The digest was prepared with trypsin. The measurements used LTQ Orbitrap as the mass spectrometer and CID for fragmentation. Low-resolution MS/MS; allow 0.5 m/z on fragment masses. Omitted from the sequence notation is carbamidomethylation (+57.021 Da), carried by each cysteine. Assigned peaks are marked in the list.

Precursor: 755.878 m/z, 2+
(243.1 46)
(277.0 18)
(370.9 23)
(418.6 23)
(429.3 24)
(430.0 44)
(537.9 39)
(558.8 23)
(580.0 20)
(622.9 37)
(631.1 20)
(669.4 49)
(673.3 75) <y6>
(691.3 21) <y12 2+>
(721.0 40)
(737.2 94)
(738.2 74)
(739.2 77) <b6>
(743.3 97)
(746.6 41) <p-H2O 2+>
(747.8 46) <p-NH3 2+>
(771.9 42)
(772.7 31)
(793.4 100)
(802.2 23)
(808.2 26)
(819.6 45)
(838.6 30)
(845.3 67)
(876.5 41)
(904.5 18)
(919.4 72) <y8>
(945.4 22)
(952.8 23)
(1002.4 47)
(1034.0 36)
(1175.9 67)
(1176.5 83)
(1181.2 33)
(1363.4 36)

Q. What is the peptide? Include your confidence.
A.
- EAEFDFVNELVAK (confident)